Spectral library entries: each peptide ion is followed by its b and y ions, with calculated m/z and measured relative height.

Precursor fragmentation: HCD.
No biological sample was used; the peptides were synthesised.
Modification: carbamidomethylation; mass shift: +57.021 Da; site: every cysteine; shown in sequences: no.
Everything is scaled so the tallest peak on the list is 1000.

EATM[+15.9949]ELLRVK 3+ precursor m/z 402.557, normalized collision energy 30
(147.1128, 392)(y1)  (201.0870, 68)(b2)  (201.6448, 54)(y3^2)  (246.1812, 122)(y2)  (258.1868, 270)(y4^2)  (314.7289, 378)(y5^2)  (379.2502, 473)(y6^2)  (402.2823, 635)(y3)  (449.1701, 27)(b4)  (452.7679, 986)(y7^2)
(503.2917, 933)(y8^2)  (515.3664, 1000)(y4)  (538.8102, 162)(y9^2)  (628.4504, 554)(y5)  (757.4930, 892)(y6)  (904.5284, 68)(y7)

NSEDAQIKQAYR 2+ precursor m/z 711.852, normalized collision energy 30
(175.1190, 250)(y1)  (202.0822, 360)(b2)  (331.1248, 130)(b3)  (338.1823, 180)(y2)  (409.2194, 380)(y3)  (446.1518, 270)(b4)  (453.7614, 20)(y7^2)  (489.2800, 410)(y8^2)  (517.1889, 170)(b5)  (537.2780, 660)(y4)
(546.7935, 300)(y9^2)  (611.3148, 330)(y10^2)  (645.2474, 190)(b6)  (654.8307, 490)(y11^2)  (665.3729, 1000)(y5)  (758.3315, 110)(b7)  (778.4570, 630)(y6)  (906.5156, 470)(y7)  (977.5527, 420)(y8)  (1014.4850, 80)(b9)
(1085.5222, 60)(b10)  (1092.5796, 510)(y9)  (1221.6222, 180)(y10)  (1248.5854, 50)(b11)

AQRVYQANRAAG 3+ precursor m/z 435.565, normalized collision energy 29
(147.0764, 50)(y2)  (178.6057, 50)(b3^2)  (200.1030, 70)(b2)  (228.1399, 40)(b4^2)  (309.6715, 60)(b5^2)  (356.2041, 140)(b3)  (373.7008, 90)(b6^2)  (374.2146, 70)(y4)  (455.2725, 260)(b4)  (488.2576, 540)(y5)
(544.2914, 90)(b9^2)  (553.2967, 450)(y10^2)  (559.2947, 1000)(y6)  (579.8100, 120)(b10^2)  (615.3286, 50)(b11^2)  (617.3260, 350)(y11^2)  (618.3358, 420)(b5)  (687.3533, 310)(y7)  (746.3944, 100)(b6)  (850.4166, 50)(y8)

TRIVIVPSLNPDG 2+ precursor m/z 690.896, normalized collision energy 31
(191.0663, 20)(y2)  (288.1190, 1000)(y3)  (390.2605, 10)(b7^2)  (402.1619, 120)(y4)  (470.3085, 30)(b4)  (583.3926, 150)(b5)  (682.4610, 520)(b6)  (699.3308, 170)(y7)  (798.3992, 40)(y8)  (866.5458, 100)(b8)
(979.6299, 190)(b9)  (1093.6729, 770)(b10)

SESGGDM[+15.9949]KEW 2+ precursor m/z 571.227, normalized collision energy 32
(205.0972, 310)(y1)  (217.0819, 1000)(b2)  (304.1139, 120)(b3)  (334.1397, 20)(y2)  (361.1354, 20)(b4)  (391.1629, 80)(y6^2)  (419.6736, 50)(y7^2)  (462.2347, 170)(y3)  (463.1896, 80)(y8^2)  (533.1838, 20)(b6)
(609.2701, 160)(y4)  (724.2971, 70)(y5)  (781.3185, 170)(y6)  (808.3141, 40)(b8)  (838.3400, 280)(y7)  (925.3720, 760)(y8)  (937.3568, 180)(b9)  (1054.4146, 10)(y9)

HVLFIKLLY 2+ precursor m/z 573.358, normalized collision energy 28
(182.0812, 200)(y1)  (237.1346, 1000)(b2)  (295.1652, 310)(y2)  (350.2187, 130)(b3)  (369.7367, 30)(b6^2)  (408.2493, 40)(y3)  (426.2787, 590)(b7^2)  (482.8208, 640)(b8^2)  (497.2871, 160)(b4)  (536.3442, 120)(y4)
(610.3712, 380)(b5)  (649.4283, 70)(y5)  (738.4661, 190)(b6)  (796.4968, 120)(y6)  (851.5502, 240)(b7)  (909.5808, 600)(y7)  (964.6342, 50)(b8)  (1008.6492, 110)(y8)

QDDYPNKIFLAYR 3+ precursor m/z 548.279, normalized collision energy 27
(175.1190, 50)(y1)  (244.0928, 50)(b2)  (261.6554, 30)(y4^2)  (335.1896, 40)(y5^2)  (338.1823, 80)(y2)  (359.1198, 40)(b3)  (391.7316, 20)(y6^2)  (409.2194, 360)(y3)  (431.1905, 10)(b7^2)  (455.7791, 50)(y7^2)
(487.7325, 20)(b8^2)  (512.8005, 70)(y8^2)  (522.1830, 40)(b4)  (522.3035, 540)(y4)  (561.3269, 820)(y9^2)  (642.8586, 180)(y10^2)  (669.3719, 1000)(y5)  (700.3721, 160)(y11^2)  (733.2787, 30)(b6)  (757.8856, 180)(y12^2)
(782.4559, 300)(y6)  (861.3737, 40)(b7)  (910.5509, 60)(y7)  (974.4578, 10)(b8)  (1024.5939, 20)(y8)  (1121.6466, 20)(y9)

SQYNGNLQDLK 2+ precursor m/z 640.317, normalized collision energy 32
(147.1128, 130)(y1)  (216.0979, 1000)(b2)  (260.1969, 200)(y2)  (375.2238, 230)(y3)  (379.1612, 80)(b3)  (493.2041, 20)(b4)  (503.2824, 180)(y4)  (616.3665, 130)(y5)  (730.4094, 90)(y6)  (777.3526, 20)(b7)
(787.4308, 390)(y7)  (901.4738, 520)(y8)  (1064.5371, 770)(y9)

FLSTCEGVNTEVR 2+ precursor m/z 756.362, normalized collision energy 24
(175.1190, 90)(y1)  (261.1598, 522)(b2)  (274.1874, 119)(y2)  (348.1918, 179)(b3)  (403.2299, 90)(y3)  (449.2395, 30)(b4)  (504.2776, 104)(y4)  (532.2455, 224)(y9^2)  (582.7693, 134)(y10^2)  (609.2701, 45)(b5)
(618.3206, 388)(y5)  (626.2853, 373)(y11^2)  (682.8274, 104)(y12^2)  (717.3890, 119)(y6)  (774.4105, 642)(y7)  (795.3342, 15)(b7)  (894.4026, 45)(b8)  (903.4531, 448)(y8)  (1008.4455, 30)(b9)  (1063.4836, 463)(y9)
(1109.4932, 15)(b10)  (1164.5314, 343)(y10)  (1238.5358, 15)(b11)  (1251.5634, 1000)(y11)  (1364.6475, 15)(y12)

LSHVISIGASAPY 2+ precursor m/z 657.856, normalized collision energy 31
(182.0812, 40)(y1)  (279.1339, 1000)(y2)  (338.1823, 60)(b3)  (350.1711, 40)(y3)  (437.2507, 120)(b4)  (550.3348, 90)(b5)  (637.3668, 50)(b6)  (750.4509, 40)(b7)  (807.4723, 40)(b8)  (878.5094, 50)(b9)
(965.5414, 30)(b10)  (1036.5786, 30)(b11)

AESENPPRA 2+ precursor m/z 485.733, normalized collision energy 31
(201.0870, 380)(b2)  (220.6344, 50)(y4^2)  (246.1561, 30)(y2)  (288.1190, 70)(b3)  (343.2088, 90)(y3)  (440.2616, 1000)(y4)  (554.3045, 540)(y5)  (683.3471, 200)(y6)  (770.3792, 960)(y7)  (881.4112, 40)(b8)